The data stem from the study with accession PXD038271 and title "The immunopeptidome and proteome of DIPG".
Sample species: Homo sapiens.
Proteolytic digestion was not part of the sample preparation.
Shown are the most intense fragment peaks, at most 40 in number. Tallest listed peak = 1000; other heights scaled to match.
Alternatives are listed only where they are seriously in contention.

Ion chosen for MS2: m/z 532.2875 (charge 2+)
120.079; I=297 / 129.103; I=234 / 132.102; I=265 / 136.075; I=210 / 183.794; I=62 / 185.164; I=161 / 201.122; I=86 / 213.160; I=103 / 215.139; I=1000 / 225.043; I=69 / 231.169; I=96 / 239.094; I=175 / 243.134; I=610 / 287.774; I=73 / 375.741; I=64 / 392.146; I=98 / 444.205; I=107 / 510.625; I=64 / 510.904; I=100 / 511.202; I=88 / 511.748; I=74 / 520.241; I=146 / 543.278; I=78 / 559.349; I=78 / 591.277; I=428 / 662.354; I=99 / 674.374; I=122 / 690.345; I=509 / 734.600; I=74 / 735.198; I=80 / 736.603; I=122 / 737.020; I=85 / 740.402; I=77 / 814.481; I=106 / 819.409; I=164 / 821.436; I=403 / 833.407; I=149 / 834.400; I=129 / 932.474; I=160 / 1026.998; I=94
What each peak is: 132.102: y1; 231.169: y2; 559.349: y5; 674.374: y6; 821.436: y7; 243.134: b2; 833.407: b7; 932.474: b8; 213.160: y2-H2O; 215.139: a2; 392.146: EFD internal; 520.241: FDEK internal; 120.079: imm(F)
Candidates, best first:
1. LEFDEKAVL [firm]
Modifications: none | Precursor error: +0.7 ppm | Matched intensity: 49% | Bonds covered: 5 of 8 | Protein's organism: Homo sapiens | Observed mass: 1062.560 Da